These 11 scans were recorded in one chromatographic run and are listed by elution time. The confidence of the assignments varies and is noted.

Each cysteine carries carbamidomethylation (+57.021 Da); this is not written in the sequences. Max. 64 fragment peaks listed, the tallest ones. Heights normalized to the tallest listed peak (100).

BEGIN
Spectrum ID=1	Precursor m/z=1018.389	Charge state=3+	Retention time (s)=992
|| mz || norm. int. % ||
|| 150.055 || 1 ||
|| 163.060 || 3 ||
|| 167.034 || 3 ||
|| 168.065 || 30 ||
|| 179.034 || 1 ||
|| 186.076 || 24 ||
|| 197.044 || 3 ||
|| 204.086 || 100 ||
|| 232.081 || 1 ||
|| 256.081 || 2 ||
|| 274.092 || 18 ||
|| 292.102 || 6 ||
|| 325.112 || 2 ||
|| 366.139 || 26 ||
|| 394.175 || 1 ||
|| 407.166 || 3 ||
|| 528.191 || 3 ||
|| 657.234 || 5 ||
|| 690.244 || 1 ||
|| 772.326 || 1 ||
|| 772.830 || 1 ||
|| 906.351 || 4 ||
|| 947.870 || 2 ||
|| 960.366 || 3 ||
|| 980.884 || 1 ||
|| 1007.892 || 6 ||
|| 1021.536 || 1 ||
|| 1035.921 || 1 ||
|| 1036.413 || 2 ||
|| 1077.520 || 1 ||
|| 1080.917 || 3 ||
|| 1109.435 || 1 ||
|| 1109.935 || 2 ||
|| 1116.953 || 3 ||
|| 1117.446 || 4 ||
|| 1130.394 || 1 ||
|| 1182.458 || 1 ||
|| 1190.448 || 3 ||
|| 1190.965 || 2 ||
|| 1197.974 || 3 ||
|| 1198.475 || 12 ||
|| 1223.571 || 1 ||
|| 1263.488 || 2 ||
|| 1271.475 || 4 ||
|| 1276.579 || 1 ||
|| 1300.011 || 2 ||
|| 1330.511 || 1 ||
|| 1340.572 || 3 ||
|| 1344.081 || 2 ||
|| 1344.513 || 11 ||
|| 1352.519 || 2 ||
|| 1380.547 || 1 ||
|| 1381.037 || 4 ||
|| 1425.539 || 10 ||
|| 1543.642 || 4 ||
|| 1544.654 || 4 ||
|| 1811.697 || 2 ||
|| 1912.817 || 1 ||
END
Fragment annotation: HexNAc-2H2O oxonium at 168.065, HexNAc-H2O oxonium at 186.076, HexNAc oxonium at 204.086, HexHexNAc oxonium at 366.139, y3 at 394.175, Hex2HexNAc oxonium at 528.191, y11-NH3++ at 657.234, Y0++ at 906.351, Y1++ at 1007.892, Y1+Fuc++ at 1080.917, Y2++ at 1109.435, Y2++ isotope at 1109.935, y9 at 1130.394, Y2+Fuc++ at 1182.458, Y3++ at 1190.448, b11-H2O at 1271.475, y11 at 1330.511, Y5++ at 1352.519, Y0 at 1811.697
Potential peptides:
  NETHSICTACDESCK plus an N-glycan near 1241 Da; its composition is open (0.90)

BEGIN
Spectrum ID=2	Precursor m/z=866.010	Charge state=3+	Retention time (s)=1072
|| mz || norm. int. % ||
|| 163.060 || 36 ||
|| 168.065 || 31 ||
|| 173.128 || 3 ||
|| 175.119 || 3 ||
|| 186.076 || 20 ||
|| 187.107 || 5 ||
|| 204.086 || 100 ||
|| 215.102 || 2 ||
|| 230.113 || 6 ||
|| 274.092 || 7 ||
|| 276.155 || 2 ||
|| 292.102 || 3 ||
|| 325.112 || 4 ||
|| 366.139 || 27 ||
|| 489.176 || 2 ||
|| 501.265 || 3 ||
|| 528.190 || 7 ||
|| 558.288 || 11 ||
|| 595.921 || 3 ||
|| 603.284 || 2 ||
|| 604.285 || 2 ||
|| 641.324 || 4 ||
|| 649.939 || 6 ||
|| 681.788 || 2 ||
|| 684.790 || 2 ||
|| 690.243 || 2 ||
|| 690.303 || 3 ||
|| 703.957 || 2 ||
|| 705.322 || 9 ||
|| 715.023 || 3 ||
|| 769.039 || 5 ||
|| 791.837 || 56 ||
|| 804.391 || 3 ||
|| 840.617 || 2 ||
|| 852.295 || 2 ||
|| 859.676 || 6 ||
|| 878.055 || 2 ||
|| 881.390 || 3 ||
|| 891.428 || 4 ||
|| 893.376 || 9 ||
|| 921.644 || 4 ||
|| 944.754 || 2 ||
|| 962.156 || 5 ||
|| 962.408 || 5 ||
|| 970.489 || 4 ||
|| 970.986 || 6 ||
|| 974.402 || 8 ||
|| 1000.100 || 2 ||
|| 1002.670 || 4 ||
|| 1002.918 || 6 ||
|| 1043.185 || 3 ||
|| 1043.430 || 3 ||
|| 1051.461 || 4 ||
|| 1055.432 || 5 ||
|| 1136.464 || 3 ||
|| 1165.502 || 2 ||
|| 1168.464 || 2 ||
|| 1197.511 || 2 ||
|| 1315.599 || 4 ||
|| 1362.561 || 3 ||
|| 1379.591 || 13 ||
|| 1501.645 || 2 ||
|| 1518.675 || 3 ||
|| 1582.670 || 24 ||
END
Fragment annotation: HexNAc-2H2O oxonium at 168.065, HexNAc-H2O oxonium at 186.076, a2 at 187.107, HexNAc oxonium at 204.086, b2 at 215.102, y2 at 276.155, HexHexNAc oxonium at 366.139, b4 at 489.176, y4 at 501.265, Hex2HexNAc oxonium at 528.190, y5 at 558.288, Y2+++ at 595.921, y6-CH4SO at 641.324, Y3+++ at 649.939, Y0++ at 690.303, Y4+++ at 703.957, y6 at 705.322, Y1++ at 791.837, y7 at 804.391, y8 at 891.428, Y2++ at 893.376, Y3++ at 974.402, y9 at 1051.461, Y4++ at 1055.432, Y5++ at 1136.464, y10 at 1165.502, Y0 at 1379.591, Y1 at 1582.670
Potential peptides:
  DVNCSVM[Oxidation]GPQEK, glycosylated (about 1216 Da of glycan, composition uncertain) (0.90)

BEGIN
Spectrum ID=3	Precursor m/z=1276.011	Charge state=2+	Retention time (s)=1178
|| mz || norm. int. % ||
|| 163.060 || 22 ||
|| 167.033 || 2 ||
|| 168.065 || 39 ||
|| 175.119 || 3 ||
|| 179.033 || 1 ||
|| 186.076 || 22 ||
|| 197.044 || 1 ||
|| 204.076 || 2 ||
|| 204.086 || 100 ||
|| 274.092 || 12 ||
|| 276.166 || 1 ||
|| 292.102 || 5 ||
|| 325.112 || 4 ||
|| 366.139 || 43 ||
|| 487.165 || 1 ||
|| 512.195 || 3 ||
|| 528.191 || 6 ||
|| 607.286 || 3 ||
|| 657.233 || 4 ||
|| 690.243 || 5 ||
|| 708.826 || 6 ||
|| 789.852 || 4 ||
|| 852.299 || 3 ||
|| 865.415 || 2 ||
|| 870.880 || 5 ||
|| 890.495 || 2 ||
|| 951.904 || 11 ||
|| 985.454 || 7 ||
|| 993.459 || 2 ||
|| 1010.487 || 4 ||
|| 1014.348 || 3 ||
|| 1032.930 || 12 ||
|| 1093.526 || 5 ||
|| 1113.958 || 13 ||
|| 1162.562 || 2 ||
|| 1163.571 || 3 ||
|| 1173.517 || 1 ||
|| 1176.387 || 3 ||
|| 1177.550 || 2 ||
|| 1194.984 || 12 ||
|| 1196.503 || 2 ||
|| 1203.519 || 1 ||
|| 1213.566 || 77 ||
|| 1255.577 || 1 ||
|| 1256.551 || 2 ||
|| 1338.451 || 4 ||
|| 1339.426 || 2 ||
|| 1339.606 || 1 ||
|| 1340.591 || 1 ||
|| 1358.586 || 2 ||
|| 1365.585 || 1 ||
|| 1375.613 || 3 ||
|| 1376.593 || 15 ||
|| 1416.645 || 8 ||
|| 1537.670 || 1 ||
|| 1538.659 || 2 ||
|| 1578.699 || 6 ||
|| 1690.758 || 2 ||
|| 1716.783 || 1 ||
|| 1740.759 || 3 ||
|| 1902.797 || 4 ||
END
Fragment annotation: HexNAc-2H2O oxonium at 168.065, y1 at 175.119, HexNAc-H2O oxonium at 186.076, HexNAc oxonium at 204.086, y2 at 276.166, HexHexNAc oxonium at 366.139, Hex2HexNAc oxonium at 528.191, Y1++ at 607.286, Y2++ at 708.826, Y3++ at 789.852, Y4++ at 870.880, Y5++ at 951.904, Y0 at 1010.487, Y1 at 1213.566, Y2 at 1416.645, Y3 at 1578.699, Y4 at 1740.759, Y5 at 1902.797
Potential peptides:
  LDGSTNFTR plus an N-glycan near 1541 Da; its composition is open (0.90)

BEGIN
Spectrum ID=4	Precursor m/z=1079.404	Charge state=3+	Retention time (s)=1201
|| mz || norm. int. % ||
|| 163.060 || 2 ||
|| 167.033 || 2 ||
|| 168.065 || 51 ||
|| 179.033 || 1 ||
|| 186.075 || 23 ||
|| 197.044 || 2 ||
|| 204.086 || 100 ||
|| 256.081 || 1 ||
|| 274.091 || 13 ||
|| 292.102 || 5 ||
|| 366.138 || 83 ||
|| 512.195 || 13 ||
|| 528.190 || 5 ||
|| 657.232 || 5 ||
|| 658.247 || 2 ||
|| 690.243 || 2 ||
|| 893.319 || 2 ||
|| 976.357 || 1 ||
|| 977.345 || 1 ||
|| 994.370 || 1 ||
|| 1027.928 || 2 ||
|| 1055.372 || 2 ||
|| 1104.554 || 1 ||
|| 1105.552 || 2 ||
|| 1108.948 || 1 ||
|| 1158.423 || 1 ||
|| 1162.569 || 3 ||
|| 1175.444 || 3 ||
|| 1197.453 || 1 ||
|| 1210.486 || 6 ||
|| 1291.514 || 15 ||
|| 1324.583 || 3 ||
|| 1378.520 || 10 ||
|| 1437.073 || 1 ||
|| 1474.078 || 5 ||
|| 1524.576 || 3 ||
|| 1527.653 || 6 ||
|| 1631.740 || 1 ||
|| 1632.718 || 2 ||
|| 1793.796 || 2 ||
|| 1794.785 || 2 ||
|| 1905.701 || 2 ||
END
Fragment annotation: no assignments
Potential peptides: none found

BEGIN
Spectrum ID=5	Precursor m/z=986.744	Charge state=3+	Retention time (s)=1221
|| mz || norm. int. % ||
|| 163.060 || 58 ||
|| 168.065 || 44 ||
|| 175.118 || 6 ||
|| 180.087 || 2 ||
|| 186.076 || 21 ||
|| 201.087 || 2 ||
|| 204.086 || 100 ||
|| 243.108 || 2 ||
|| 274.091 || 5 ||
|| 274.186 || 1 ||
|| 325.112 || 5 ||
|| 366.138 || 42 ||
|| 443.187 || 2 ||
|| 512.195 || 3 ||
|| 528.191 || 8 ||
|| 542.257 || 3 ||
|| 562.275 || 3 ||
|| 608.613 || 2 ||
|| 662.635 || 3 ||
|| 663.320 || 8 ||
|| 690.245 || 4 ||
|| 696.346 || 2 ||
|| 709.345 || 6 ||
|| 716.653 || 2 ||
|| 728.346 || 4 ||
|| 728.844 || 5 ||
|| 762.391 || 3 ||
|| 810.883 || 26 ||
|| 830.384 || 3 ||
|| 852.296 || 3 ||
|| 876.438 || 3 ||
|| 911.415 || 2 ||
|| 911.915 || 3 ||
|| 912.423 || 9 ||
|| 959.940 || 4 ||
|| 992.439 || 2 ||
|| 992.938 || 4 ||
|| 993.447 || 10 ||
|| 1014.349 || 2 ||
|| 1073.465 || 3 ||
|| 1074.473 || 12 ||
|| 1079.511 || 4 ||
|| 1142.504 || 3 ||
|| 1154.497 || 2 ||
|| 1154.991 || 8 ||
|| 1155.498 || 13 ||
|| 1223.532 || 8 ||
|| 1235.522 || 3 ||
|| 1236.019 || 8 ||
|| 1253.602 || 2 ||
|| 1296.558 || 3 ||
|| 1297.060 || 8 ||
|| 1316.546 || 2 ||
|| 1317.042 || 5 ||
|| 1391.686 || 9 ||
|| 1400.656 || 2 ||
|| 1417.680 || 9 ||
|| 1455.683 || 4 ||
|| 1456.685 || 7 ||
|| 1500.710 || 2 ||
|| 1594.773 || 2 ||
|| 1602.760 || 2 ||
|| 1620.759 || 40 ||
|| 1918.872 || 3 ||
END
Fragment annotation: HexNAc-2H2O oxonium at 168.065, y1 at 175.118, HexNAc-H2O oxonium at 186.076, b2 at 201.087, HexNAc oxonium at 204.086, int NQ at 243.108, y2 at 274.186, HexHexNAc oxonium at 366.138, b4 at 443.187, Hex2HexNAc oxonium at 528.191, b5 at 542.257, y4 at 562.275, Y2+++ at 608.613, Y3+++ at 662.635, y5 at 663.320, Y0++ at 709.345, Y4+++ at 716.653, y6 at 762.391, Y1++ at 810.883, y7 at 876.438, Y2++ at 912.423, Y3++ at 993.447, Y4++ at 1074.473, Y5++ at 1155.498, Y0 at 1417.680, Y1 at 1620.759
Potential peptides:
  AENQVNVTCQVR plus an N-glycan near 1541 Da; its composition is open (0.90)

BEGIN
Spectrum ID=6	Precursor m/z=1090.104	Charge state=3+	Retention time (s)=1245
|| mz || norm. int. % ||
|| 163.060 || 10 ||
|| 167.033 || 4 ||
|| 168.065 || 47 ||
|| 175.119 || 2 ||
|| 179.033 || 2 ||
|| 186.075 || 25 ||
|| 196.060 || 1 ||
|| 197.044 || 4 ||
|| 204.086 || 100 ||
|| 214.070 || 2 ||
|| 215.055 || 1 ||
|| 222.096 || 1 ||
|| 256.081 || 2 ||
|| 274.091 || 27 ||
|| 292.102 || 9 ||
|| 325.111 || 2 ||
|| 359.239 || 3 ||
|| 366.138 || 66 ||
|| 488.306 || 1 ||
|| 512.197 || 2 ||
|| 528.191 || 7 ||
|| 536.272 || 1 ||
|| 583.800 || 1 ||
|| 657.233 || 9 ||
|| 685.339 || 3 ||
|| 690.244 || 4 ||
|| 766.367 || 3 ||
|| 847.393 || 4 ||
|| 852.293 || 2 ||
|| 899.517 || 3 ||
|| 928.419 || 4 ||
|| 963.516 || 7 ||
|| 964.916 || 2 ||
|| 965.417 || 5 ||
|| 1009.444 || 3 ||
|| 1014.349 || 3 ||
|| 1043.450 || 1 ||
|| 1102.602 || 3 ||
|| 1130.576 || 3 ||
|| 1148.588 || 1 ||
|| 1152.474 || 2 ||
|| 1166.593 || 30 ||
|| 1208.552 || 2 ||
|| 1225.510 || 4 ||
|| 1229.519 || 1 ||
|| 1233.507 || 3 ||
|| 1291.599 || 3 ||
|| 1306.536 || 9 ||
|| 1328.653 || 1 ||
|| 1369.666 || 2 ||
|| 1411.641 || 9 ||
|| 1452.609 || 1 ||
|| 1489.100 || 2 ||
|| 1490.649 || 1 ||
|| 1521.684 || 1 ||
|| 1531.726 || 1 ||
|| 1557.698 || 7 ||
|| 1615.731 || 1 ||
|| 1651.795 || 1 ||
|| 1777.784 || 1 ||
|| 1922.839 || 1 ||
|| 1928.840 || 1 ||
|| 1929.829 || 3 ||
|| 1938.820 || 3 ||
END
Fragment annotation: no assignments
Potential peptides: no reliable match

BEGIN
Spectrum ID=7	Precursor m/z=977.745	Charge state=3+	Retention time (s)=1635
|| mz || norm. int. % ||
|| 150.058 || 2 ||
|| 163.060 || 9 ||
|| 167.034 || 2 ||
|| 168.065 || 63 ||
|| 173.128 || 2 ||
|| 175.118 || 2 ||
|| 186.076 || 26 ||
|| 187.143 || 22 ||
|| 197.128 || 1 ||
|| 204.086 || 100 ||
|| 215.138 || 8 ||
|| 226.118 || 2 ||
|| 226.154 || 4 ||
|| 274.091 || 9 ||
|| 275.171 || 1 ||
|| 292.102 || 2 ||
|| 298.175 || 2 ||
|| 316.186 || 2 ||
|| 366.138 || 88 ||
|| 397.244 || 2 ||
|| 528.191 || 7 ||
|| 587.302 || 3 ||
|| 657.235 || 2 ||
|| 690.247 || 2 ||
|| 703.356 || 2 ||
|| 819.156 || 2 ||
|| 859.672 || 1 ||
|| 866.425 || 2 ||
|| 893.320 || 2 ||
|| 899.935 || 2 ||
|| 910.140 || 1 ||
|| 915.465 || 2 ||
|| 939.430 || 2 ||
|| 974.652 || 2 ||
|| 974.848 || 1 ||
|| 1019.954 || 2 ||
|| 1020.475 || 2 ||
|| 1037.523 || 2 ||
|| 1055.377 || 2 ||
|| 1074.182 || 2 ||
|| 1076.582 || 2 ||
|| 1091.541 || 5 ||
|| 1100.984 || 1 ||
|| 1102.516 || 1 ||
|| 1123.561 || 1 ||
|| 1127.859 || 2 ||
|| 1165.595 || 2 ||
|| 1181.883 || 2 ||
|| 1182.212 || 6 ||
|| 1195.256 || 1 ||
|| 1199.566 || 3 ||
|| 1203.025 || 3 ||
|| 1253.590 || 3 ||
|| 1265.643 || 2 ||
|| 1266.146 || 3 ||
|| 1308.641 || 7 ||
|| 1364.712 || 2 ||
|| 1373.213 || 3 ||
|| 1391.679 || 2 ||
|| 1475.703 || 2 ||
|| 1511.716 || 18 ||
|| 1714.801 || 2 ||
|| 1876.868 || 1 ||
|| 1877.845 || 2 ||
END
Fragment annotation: HexNAc-2H2O oxonium at 168.065, HexNAc-H2O oxonium at 186.076, HexNAc oxonium at 204.086, y3 at 275.171, HexHexNAc oxonium at 366.138, Hex2HexNAc oxonium at 528.191, y7 at 703.356, y8 at 866.425, Y4++ at 1019.954, Y5++ at 1100.984, y11 at 1123.561, Y0 at 1308.641, Y1 at 1511.716, Y2 at 1714.801, Y3 at 1876.868
Potential peptides:
  NASGIYAEIDGAK carrying about 1623 Da of N-glycan of unsettled composition (0.90)

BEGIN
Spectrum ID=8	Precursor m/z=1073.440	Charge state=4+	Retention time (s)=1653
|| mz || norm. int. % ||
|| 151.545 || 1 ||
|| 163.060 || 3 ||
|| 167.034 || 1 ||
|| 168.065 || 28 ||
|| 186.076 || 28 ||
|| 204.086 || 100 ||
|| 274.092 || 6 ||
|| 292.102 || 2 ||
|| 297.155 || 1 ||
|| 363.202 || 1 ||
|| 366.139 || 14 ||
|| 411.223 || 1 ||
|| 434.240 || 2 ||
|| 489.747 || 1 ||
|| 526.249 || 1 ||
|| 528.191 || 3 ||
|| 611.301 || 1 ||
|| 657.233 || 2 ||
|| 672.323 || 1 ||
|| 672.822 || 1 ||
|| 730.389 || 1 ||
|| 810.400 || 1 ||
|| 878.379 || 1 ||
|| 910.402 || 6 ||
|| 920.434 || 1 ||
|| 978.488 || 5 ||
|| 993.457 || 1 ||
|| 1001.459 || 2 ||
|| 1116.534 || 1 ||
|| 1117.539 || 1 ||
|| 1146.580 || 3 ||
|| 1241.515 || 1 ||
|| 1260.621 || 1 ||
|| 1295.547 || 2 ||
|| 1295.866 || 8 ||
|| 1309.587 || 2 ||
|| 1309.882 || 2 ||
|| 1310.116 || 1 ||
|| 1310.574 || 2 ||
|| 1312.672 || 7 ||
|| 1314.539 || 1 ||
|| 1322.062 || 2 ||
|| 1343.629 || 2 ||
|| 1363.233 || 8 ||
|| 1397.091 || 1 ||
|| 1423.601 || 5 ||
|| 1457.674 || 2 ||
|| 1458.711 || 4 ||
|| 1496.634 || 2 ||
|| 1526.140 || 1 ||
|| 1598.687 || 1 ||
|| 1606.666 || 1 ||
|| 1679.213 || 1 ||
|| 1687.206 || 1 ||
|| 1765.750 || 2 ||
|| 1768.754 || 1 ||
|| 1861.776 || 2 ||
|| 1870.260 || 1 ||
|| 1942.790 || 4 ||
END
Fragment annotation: no assignments
Potential peptides: no confident match

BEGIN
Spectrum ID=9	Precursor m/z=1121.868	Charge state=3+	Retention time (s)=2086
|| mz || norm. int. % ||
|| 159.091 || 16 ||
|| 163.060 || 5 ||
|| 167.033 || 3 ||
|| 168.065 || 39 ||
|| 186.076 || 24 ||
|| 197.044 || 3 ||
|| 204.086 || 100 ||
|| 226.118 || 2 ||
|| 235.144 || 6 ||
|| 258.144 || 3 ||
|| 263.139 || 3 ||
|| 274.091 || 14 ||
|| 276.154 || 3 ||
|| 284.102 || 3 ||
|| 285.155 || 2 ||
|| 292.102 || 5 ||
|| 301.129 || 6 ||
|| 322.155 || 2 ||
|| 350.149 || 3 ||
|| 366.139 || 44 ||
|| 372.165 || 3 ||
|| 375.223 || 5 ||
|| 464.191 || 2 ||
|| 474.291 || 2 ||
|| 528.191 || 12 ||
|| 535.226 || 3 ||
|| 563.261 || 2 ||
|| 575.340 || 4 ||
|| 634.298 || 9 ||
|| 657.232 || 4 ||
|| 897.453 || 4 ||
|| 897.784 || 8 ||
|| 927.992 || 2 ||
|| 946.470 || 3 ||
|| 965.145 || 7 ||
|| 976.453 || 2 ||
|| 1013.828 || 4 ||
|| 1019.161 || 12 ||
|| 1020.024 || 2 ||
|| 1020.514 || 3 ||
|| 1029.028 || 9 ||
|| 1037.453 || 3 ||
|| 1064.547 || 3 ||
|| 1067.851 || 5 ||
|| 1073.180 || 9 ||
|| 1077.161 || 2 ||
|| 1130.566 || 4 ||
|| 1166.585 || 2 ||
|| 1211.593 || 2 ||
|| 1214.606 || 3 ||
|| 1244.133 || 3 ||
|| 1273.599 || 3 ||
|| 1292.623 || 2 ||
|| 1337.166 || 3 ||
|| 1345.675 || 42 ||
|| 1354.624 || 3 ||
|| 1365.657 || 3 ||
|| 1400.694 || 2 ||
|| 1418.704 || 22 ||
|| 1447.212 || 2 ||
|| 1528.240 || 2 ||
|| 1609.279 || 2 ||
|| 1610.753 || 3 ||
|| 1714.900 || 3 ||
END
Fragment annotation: Imm-W at 159.091, HexNAc-2H2O oxonium at 168.065, HexNAc-H2O oxonium at 186.076, HexNAc oxonium at 204.086, a2 at 235.144, y2-H2O at 258.144, b2 at 263.139, y2 at 276.154, int WN at 301.129, int YW-CO at 322.155, int YW at 350.149, HexHexNAc oxonium at 366.139, int WNA at 372.165, y3 at 375.223, int YWN at 464.191, y4 at 474.291, Hex2HexNAc oxonium at 528.191, int YWNA at 535.226, b4 at 563.261, y5 at 575.340, b5 at 634.298, Y1+++ at 897.453, Y1+++ isotope at 897.784, Y2+++ at 965.145, b9 at 976.453, Y2+Fuc+++ at 1013.828, Y3+++ at 1019.161, y19++ at 1020.024, Y4+++ at 1073.180, Y0++ at 1244.133, Y1++ at 1345.675, Y1+Fuc++ at 1418.704, Y2++ at 1447.212, Y3++ at 1528.240, Y4++ at 1609.279
Potential peptides:
  VYWNAPSSAPNHTQFLVTVVEK plus an N-glycan near 876 Da; its composition is open (0.90)

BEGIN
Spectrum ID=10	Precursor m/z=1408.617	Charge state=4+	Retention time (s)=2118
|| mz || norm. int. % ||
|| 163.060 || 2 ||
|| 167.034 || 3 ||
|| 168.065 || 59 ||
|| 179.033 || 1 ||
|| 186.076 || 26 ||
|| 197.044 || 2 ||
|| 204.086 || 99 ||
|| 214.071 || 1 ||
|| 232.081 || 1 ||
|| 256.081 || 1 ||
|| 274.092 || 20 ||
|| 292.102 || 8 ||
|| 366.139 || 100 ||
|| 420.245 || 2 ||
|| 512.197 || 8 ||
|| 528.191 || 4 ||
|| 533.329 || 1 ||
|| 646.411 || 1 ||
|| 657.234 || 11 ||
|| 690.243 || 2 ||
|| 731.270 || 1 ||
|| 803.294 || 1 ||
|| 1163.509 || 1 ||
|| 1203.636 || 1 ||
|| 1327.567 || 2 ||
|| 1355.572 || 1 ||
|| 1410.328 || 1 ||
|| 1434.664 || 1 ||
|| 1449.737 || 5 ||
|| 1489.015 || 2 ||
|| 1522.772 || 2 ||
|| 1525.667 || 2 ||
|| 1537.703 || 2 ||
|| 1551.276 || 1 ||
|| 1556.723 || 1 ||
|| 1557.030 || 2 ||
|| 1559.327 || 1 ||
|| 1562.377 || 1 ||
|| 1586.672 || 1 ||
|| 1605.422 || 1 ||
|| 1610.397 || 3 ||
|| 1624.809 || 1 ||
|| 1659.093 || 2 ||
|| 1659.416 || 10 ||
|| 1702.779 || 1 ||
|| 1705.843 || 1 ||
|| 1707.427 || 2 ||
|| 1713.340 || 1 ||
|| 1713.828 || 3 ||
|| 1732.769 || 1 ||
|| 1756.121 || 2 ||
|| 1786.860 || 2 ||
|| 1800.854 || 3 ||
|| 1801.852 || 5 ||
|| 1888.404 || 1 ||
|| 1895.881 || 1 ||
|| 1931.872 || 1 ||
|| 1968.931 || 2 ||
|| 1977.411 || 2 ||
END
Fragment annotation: no assignments
Potential peptides: not identified

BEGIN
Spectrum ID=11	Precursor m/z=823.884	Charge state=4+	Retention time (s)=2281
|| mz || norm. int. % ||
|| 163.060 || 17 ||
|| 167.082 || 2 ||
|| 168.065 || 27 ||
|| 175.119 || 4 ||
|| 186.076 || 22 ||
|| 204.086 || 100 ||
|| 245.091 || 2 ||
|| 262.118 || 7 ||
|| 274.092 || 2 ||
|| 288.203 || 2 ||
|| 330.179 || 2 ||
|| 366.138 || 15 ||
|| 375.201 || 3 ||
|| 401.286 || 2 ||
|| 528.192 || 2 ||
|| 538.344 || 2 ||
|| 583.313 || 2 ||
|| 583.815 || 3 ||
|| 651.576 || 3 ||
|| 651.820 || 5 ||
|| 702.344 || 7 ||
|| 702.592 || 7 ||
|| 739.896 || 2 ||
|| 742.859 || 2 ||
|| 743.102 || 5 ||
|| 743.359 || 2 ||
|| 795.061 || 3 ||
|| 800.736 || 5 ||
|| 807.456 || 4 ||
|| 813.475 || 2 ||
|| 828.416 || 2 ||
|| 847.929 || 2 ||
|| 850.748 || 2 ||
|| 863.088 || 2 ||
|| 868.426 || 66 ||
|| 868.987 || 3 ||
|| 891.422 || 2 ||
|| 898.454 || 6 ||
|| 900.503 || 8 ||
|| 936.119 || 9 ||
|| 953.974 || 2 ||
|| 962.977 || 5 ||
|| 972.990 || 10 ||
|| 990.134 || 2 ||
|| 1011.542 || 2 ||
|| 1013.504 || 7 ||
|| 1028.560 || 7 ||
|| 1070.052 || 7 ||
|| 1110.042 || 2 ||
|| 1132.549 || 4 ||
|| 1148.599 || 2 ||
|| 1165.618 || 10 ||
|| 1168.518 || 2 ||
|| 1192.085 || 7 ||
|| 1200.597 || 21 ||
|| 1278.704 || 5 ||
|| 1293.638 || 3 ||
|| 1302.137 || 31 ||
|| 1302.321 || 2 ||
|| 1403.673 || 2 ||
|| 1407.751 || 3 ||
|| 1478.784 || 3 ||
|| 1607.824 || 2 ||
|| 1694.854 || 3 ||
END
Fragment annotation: HexNAc-2H2O oxonium at 168.065, y1 at 175.119, HexNAc-H2O oxonium at 186.076, HexNAc oxonium at 204.086, b2-NH3 at 245.091, b2 at 262.118, y2 at 288.203, HexHexNAc oxonium at 366.138, b3 at 375.201, y3 at 401.286, Hex2HexNAc oxonium at 528.192, y4 at 538.344, y9++ at 583.313, y9++ isotope at 583.815, Y1++++ at 651.576, Y2++++ at 702.344, Y2++++ isotope at 702.592, y12++ at 739.896, Y3++++ at 742.859, Y0+++ at 800.736, y6 at 813.475, y14++ at 847.929, Y1+++ at 868.426, y15++ at 898.454, y7 at 900.503, Y2+++ at 936.119, y16-H2O++ at 953.974, y16++ at 962.977, Y3+++ at 990.134, y8-NH3 at 1011.542, y17++ at 1013.504, y8 at 1028.560, y18++ at 1070.052, y9-NH3 at 1148.599, y9 at 1165.618, Y0++ at 1200.597, y10 at 1278.704, Y1++ at 1302.137, Y2++ at 1403.673, y11 at 1407.751, y12 at 1478.784, y13 at 1607.824, y14 at 1694.854
Potential peptides:
  FN[Glycan:HexNAc2Hex3]LTETSEAEIHQSFQHLLR (0.90)
PTMs: an N-glycan of composition HexNAc2Hex3 on N2 | Theoretical neutral mass: 3291.5042 Da | Intensity explained: 84% | Backbone bonds with an ion: 17 of 19 | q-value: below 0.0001

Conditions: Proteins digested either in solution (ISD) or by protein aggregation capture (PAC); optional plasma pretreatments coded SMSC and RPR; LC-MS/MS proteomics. The peptides result from digestion with trypsin. Fragmentation mode: HCD.